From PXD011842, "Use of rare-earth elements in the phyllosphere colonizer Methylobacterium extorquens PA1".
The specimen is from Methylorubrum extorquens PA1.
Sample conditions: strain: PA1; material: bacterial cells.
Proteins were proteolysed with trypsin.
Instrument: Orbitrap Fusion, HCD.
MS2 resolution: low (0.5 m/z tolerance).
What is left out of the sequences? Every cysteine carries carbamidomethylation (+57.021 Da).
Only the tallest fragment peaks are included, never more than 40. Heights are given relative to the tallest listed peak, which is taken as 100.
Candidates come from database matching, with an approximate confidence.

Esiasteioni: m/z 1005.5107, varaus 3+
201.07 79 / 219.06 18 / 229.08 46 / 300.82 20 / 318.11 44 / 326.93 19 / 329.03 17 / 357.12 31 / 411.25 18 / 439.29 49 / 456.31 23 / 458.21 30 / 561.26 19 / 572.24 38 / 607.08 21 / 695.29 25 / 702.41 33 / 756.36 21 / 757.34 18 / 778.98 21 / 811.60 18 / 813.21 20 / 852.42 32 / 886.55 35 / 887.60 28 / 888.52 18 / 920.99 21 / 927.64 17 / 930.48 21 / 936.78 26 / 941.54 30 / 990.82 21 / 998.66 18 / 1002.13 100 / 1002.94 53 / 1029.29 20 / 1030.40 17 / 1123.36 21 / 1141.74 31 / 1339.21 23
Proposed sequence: EAM[Oxidation]QILADQLVDNVEAFVAGKPQNVVEA
Probability correct: 90%
Close rivals: n/a
Molecular formula: C131H212N34O45S
Theoretical neutral mass: 3013.5067 Da
Bond coverage: 8 of 27
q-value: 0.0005
Residues the ladder does not order: E1-A2, M3-L6, A7-V14, E15-V18, G20-K21, P22-V25, E27-A28
Interpreted peaks:
| m/z | ion |
|---|---|
| 201.07 | b2+ |
| 219.06 | y2+ |
| 318.11 | y3+ |
| 458.21 | b4-H2O+ |
| 561.26 | a5+ |
| 572.24 | b5-NH3+ |
| 702.41 | b6+ |
| 756.36 | y7+ |
| 778.98 | b14++ |
| 941.54 | y9+ |
| 1002.13 | b18++ |